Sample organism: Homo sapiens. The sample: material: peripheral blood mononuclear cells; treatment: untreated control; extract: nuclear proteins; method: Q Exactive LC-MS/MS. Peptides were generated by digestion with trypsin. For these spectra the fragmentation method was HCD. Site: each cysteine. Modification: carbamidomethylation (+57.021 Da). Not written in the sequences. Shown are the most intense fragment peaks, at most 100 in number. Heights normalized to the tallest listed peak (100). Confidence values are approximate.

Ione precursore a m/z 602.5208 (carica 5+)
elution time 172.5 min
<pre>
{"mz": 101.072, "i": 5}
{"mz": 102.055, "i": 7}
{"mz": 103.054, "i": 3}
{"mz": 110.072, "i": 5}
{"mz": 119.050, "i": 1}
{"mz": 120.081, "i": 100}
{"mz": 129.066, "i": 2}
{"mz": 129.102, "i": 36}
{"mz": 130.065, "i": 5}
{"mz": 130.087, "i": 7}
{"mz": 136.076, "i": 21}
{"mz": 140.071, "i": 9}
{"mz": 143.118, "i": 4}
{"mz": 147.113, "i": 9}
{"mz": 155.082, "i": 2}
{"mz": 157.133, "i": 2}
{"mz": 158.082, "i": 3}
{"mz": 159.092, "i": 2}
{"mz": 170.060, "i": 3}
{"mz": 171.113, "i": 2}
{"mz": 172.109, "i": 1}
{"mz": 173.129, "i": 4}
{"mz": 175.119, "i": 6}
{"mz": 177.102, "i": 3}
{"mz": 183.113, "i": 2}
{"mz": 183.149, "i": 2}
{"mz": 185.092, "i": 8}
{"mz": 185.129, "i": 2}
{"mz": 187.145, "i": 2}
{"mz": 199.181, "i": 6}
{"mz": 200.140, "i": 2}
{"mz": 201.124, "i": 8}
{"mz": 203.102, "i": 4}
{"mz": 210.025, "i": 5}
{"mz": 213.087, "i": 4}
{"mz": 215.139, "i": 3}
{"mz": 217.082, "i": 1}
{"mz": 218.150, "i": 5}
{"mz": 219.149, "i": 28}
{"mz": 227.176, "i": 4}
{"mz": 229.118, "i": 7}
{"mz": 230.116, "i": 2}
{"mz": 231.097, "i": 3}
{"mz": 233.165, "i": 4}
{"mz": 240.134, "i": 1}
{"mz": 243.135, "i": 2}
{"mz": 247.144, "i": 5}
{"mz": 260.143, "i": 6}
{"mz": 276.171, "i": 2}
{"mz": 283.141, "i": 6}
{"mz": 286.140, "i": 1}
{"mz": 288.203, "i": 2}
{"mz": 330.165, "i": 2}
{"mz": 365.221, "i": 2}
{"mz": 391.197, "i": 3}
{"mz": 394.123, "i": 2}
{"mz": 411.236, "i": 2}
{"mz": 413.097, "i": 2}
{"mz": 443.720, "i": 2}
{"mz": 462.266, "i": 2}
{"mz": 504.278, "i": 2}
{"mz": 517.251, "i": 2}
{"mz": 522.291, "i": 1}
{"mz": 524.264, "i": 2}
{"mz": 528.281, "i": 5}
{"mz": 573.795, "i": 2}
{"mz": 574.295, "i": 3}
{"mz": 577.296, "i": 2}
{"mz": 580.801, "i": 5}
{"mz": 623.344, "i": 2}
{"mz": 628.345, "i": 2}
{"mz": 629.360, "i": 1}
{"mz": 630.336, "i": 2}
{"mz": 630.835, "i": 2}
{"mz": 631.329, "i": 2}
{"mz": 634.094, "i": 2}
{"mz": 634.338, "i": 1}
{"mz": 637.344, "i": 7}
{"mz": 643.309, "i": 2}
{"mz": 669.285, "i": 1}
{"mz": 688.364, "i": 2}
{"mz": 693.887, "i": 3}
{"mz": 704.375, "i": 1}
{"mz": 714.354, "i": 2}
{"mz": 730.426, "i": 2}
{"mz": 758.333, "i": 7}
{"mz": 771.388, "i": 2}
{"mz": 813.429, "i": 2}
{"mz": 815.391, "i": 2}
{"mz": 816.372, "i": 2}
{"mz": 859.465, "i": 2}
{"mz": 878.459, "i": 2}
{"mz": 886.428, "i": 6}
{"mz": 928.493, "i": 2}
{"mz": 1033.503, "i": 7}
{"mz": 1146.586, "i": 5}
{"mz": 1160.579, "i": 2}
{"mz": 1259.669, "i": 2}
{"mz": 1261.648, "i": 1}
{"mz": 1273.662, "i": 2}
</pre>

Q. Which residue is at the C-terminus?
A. K (lysine).

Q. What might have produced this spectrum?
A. FVETPGQKYKETDLLILFKDDYFAK (very strong, 99%)

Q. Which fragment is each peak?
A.
- imm. F, 120.081
- y1-H2O, 129.102
- a2, 219.149
- imm. Y, 136.076
- y1, 147.113
- y2-NH3, 201.124
- y8, 1033.503
- y1-NH3, 130.087
- internal VE, 229.118
- imm. E, 102.055
- y6, 758.333
- internal LL-CO, 199.181
- y7, 886.428
- internal PGQ, 283.141
- b10-H2O^2+, 580.801
- y2, 218.150
- b2, 247.144
- y4, 528.281
- y9, 1146.586
- imm. Q, 101.072
- internal ET-H2O, 213.087
- internal LL, 227.176
- internal ET-CO, 203.102
- internal ET, 231.097
- b5, 574.295
- internal FKD, 391.197
- internal PG, 155.082
- y5, 643.309
- internal VET, 330.165
- y10^2+ 13C, 630.835
- y3, 365.221
- internal PGQK, 411.236
- y10, 1259.669
- y8^2+, 517.251
- y3^2+, 183.113
- y22^3+, 878.459
- y9^2+, 573.795
- y10^2+, 630.336
- y2-H2O, 200.140
- internal DDY, 394.123
- y7^2+, 443.720
- internal FK, 276.171
- internal TD, 217.082